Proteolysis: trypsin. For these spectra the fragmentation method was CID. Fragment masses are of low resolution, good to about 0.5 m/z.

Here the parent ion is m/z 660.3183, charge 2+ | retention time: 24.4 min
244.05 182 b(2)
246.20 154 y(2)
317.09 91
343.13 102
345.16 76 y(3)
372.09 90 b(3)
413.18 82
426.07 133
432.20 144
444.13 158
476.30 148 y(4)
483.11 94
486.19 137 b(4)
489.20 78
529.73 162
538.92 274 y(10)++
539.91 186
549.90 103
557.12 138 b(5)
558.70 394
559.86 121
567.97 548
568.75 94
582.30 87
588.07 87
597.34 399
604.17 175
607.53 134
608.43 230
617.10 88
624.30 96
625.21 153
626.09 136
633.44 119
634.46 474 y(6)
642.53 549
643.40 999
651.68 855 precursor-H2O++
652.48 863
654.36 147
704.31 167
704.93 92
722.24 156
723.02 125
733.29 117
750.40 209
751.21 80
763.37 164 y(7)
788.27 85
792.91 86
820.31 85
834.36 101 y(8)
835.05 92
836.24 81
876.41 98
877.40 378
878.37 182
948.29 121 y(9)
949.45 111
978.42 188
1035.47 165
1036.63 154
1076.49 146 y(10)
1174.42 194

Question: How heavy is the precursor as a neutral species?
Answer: 1318.622 Da = 2 × (m/z − 1.00728).

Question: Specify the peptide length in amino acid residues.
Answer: Residue count: 12.

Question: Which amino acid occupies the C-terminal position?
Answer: Lysine, written K.

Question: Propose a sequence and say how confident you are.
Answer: NEQNAEGTMVVK (confident, 99%)

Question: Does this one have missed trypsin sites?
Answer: Missed cleavages: none.

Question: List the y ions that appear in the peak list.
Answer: y2, y3, y4, y6, y7, y8, y9 and y10.